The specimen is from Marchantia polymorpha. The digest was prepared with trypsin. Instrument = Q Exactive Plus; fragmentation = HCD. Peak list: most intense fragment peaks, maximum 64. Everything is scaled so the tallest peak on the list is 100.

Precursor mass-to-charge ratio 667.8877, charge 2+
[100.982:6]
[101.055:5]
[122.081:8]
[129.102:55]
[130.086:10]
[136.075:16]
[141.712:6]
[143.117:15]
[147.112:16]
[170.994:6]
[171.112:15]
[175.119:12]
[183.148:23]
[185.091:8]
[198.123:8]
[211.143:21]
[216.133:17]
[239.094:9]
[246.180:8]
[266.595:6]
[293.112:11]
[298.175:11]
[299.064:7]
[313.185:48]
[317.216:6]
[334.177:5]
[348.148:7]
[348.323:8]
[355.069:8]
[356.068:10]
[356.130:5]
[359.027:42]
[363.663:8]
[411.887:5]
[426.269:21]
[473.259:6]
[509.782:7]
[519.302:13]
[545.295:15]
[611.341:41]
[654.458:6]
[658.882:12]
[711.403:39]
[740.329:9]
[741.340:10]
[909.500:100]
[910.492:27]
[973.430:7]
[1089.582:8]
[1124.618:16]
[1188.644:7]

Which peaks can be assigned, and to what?
m/z 147.11: y1
m/z 246.18: y2
m/z 317.22: y3
m/z 711.40: y7
m/z 909.50: y9
m/z 519.30: y10++
m/z 1124.62: y11
m/z 611.34: y12++
m/z 211.14: b2
m/z 298.18: b3
m/z 426.27: b4
m/z 509.78: b10++
m/z 1089.58: b11
m/z 545.30: b11++
m/z 1188.64: b12
m/z 129.10: y1-H2O
m/z 130.09: y1-NH3
m/z 183.15: a2
m/z 658.88: precursor-H2O++
m/z 143.12: int(AV-CO)
m/z 171.11: int(AV)
m/z 185.09: int(PS)
m/z 198.12: int(SK-H2O)
m/z 216.13: int(SK)
m/z 313.19: int(PSK)

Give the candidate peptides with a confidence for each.
LPSKPTPPAEAVK
Confidence in the match: 99%

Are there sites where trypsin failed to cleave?
There are none.